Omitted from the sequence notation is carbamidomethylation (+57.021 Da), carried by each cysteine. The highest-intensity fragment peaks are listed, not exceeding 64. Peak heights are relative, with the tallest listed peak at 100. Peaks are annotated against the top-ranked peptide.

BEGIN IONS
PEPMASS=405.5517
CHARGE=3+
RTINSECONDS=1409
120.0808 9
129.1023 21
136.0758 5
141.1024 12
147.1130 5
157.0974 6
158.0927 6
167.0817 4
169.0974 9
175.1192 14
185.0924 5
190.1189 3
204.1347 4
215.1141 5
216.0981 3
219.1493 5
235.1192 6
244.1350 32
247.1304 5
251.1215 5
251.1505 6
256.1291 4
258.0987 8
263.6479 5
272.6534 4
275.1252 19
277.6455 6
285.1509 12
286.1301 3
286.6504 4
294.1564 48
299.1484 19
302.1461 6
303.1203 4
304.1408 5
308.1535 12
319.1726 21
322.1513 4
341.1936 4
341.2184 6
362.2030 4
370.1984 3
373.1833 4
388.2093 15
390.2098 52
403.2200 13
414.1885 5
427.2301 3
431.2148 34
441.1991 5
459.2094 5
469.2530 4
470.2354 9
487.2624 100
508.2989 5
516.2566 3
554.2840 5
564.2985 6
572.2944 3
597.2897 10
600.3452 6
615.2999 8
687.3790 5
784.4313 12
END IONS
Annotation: 175.1192 [y1 +R], 319.1726 [y3 +SG], 390.2098 [y4 +A], 487.2624 [y5 +P], 244.1350 [y5^2], 600.3452 [y6 +L], 687.3790 [y7 +S], 784.4313 [y8 +P], 157.0974 [b1 +(carb)-I], 294.1564 [b2 +H], 431.2148 [b3 +H], 615.2999 [b5 +PS], 308.1535 [b5^2], 158.0927 [y1-NH3], 215.1141 [y2-NH3], 302.1461 [y3-NH3], 373.1833 [y4-NH3], 469.2530 [y5-H2O], 470.2354 [y5-NH3], 597.2897 [b5-H2O], 299.1484 [b5-H2O^2], 129.1023 [a1], 403.2200 [a3], 141.1024 [internal-PA-CO], 167.0817 [internal-PS-H2O], 169.0974 [internal-PA], 185.0924 [internal-PS], 216.0981 [internal-ASG], 235.1192 [internal-HP], 247.1304 [internal-HH-CO], 256.1291 [internal-PAS], 275.1252 [internal-HH], 304.1408 [internal-HPS-H2O], 322.1513 [internal-HPS], 459.2094 [internal-HHPS]
Proposed peptides:
1. (carb)-IHHPSLPASGR (prob. 99%)
Modified residues: carbamylation on the N-terminus; Theoretical neutral mass: 1213.6316 Da; Mass error: +1.4 ppm; Explained intensity: 77%; Backbone bonds with an ion: 9 of 10; From protein: Tapasin (TAPBP, O15533); Residues whose order the peaks leave open: S9-G10

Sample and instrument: Organism(s): Homo sapiens. Sample conditions: clinical group: histologically normal; time: adult; material: CD4+ T cells; extract: basic reversed-phase peptide fractionation; method: basic reversed-phase fractionation, LTQ Orbitrap Elite; fraction: 04. Protein cleavage by trypsin. Fragment ions were generated by HCD.